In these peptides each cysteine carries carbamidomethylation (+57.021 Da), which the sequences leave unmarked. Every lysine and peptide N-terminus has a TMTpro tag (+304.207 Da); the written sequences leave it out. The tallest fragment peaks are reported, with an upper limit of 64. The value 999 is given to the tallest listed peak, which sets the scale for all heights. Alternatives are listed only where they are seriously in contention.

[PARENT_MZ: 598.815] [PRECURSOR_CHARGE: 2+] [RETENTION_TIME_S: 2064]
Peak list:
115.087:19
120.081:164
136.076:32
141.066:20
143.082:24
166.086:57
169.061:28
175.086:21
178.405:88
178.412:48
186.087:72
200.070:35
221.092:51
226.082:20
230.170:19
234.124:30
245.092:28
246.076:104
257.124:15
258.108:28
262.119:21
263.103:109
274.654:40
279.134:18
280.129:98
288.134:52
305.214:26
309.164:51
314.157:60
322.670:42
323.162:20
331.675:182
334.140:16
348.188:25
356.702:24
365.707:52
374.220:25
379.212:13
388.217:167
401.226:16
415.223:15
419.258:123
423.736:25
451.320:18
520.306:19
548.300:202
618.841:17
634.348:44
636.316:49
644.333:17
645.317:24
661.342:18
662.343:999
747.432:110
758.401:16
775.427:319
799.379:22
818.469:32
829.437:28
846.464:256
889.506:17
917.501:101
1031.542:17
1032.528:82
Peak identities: [(166.086, "y1 +F"), (280.129, "y2 +N"), (419.258, "b1 +N"), (548.300, "b2 +E"), (662.343, "b3 +N"), (775.427, "b4 +L"), (846.464, "b5 +A"), (917.501, "b6 +A"), (1031.542, "b7 +N"), (262.119, "y2-H2O"), (263.103, "y2-NH3"), (334.140, "y3-NH3"), (644.333, "b3-H2O"), (645.317, "b3-NH3"), (758.401, "b4-NH3"), (829.437, "b5-NH3"), (520.306, "a2"), (634.348, "a3"), (747.432, "a4"), (818.469, "a5"), (889.506, "a6"), (115.087, "int AA-CO"), (143.082, "int AA"), (186.087, "int AN"), (257.124, "int AAN"), (120.081, "immonium F"), (305.214, "cleaved tag")]
Assignment: NENLAANF [99%]
Modifications: only the fixed ones
Monoisotopic mass: 1195.6158 Da
Share of listed intensity explained: 65%
Bonds covered: 7 of 7
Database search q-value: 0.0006
Measured neutral mass: 1195.615 Da
Specificity: one end was not made by the enzyme
Residues whose order the peaks leave open: none

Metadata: The sample derives from Homo sapiens. Sample details: strain: HCT116; material: cell lysate; extract: soluble fraction after 48-58 °C heat gradient; multiplexed treatments: water control, O-acetyl-ADP-ribose, ADP-ribose, nicotinamide, NAD, AMP (1 mM each). Digestion protease: trypsin. Fragmentation: HCD; instrument: Orbitrap Fusion Lumos.